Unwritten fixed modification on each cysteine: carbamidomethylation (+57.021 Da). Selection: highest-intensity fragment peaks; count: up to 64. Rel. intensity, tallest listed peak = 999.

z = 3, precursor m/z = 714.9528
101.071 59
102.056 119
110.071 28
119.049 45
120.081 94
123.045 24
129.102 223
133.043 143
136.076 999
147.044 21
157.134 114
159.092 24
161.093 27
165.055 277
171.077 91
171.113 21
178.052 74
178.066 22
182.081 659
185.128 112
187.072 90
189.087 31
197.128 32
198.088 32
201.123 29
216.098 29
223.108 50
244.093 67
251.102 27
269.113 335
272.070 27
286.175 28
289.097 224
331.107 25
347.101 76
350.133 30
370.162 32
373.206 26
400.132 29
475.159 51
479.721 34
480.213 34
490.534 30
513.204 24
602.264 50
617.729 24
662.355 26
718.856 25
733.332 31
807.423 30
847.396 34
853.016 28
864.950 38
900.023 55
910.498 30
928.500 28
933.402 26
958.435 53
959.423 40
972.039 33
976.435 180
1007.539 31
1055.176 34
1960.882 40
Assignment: LATSCSLNEYGECQCTSY (prob. 90%)
Elemental formula: C86H131N23O35S3
Calculated mass: 2141.8340 Da
Mass error: +1.2 ppm
Matched intensity: 69%
Species: Mus musculus
Neutral mass: 2141.837 Da
Fragment ions:
  182.081 y1
  269.113 y2
  370.162 y3
  185.128 b2
  286.175 b3
  373.206 b4
  847.396 b8
  976.435 b9
  251.102 y2-H2O
  602.264 b6-H2O
  958.435 b9-H2O
  959.423 b9-NH3
  157.134 a2
  161.093 int(TS-CO)
  171.077 int(TS-H2O)
  187.072 int(GE)
  189.087 int(TS)
  201.123 int(SL)
  216.098 int(NE-CO)
  244.093 int(NE)
  289.097 int(CQ)
  347.101 int(GEC)
  350.133 int(EYG)
  475.159 int(GECQ)
  101.071 imm. Q
  102.056 imm. E
  133.043 imm. C(cam)
  136.076 imm. Y

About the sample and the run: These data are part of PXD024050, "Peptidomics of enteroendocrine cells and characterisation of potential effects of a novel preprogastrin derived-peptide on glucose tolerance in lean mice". Sample origin: Mus musculus. The peptides were measured without protease digestion. The data come from Q Exactive.